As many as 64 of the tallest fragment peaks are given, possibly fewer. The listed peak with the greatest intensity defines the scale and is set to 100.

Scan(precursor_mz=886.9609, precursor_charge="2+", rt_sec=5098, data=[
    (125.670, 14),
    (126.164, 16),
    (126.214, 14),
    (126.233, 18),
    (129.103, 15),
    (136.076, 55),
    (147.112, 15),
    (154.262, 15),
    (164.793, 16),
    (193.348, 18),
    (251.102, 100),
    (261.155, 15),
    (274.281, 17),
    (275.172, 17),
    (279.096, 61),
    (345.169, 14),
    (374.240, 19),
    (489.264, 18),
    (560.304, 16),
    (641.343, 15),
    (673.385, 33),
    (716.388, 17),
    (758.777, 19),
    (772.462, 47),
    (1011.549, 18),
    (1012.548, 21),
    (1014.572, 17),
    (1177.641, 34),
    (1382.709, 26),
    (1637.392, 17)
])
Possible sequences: {"DYLGFYELVIADVQK": 0.99}
Chemical formula: C84H125N17O25
Error: +2.3 ppm
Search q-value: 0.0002
Protein match: Protein Obscurin (Obsc, A8DYP0)
Location: 1177-1191
Precursor neutral mass: 1771.907 Da
Interpreted peaks: y1-H2O = 129.10, immonium Y = 136.08, y1 = 147.11, a2 = 251.10, y2 = 275.17, b2 = 279.10, y3 = 374.24, y4 = 489.26, y5 = 560.30, y6 = 673.39, y7 = 772.46, y9 = 1014.57, y10 = 1177.64

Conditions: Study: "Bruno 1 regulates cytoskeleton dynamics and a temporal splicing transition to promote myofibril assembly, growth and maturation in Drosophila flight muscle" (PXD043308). Sample species: Drosophila melanogaster. Sample details: material: flight muscle. Cleavage enzyme: trypsin. For these measurements the instrument was Q Exactive HF and fragmentation was done by HCD.